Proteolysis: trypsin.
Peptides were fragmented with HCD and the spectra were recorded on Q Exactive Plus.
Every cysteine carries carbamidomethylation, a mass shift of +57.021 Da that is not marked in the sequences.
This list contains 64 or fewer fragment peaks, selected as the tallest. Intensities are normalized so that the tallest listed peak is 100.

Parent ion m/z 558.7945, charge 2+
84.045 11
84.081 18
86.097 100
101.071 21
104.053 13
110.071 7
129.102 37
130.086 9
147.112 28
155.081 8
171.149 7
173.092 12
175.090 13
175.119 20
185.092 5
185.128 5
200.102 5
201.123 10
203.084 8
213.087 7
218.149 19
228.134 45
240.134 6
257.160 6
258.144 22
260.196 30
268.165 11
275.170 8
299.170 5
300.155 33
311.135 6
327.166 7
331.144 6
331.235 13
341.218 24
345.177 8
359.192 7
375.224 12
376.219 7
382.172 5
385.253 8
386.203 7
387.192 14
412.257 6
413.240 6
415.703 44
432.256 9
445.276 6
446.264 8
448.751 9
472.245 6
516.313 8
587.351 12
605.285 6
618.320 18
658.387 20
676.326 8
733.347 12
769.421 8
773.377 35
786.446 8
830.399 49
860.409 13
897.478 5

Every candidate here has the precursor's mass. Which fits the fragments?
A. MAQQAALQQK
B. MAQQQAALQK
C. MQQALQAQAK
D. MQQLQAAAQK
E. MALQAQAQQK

A, i.e. MAQQAALQQK. b and y ion matches: 8 for A, 6 for B, 3 for C, 2 for D and 3 for E.

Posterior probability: 0.99
Peaks accounted for:
Imm-L/I	86.097
y1-H2O	129.102
y1	147.112
y2-NH3	258.144
Imm-Q	101.071
y6	658.387
Imm-K-NH3	84.081
Imm-M	104.053
a2	175.090
y5	587.351
Imm-Q-NH3	84.045
y1-NH3	130.086
y4	516.313
y7-NH3	769.421
y7	786.446
b2	203.084
y2	275.170
y3-NH3	386.203
b3	331.144
y2-H2O	257.160
y8-NH3	897.478